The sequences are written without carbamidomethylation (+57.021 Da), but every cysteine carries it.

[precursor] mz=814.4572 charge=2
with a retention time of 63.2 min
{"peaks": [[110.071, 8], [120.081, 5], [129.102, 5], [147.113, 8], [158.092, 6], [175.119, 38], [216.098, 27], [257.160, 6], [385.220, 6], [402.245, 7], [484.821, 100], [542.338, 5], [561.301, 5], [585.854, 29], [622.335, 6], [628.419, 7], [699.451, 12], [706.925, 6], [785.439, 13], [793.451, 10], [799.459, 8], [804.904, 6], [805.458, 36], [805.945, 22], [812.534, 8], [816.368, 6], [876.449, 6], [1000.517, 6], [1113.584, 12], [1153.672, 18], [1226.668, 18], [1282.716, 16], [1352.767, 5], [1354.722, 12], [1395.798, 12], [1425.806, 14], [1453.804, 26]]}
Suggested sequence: SQIESDRLALLQVR
How sure: 99%
Also possible: n/a
Modified residues: none
Formula: C69H122N22O23
Calculated mass: 1626.9053 Da
Precursor mass error: -3.4 ppm
Backbone bonds with an ion: 11 of 13
Residues whose order the peaks leave open: S1-Q2, I3-E4
Peaks accounted for: [(175.12, "y1"), (402.25, "y3"), (628.42, "y5"), (699.45, "y6"), (812.53, "y7"), (484.82, "y8++"), (542.34, "y9++"), (585.85, "y10++"), (706.93, "y12++"), (216.10, "b2"), (816.37, "b7"), (1000.52, "b9"), (1113.58, "b10"), (1226.67, "b11"), (1354.72, "b12"), (1453.80, "b13"), (158.09, "y1-NH3"), (257.16, "y2-NH3"), (385.22, "y3-NH3"), (1153.67, "y10-NH3"), (1282.72, "y11-NH3"), (1395.80, "y12-NH3"), (1425.81, "a13"), (805.46, "parent-H2O++"), (805.95, "parent-NH3++")]

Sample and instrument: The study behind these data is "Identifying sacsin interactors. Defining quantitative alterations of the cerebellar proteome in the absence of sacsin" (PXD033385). The study's record names Homo sapiens and Mus musculus. Conditions of this sample: strain: C57BL/6; material: cerebellum; genotype: Sacs knockout; extract: whole tissue lysate (8 M urea); method: Orbitrap Exploris 480. Digested with trypsin. For these spectra the fragmentation method was HCD.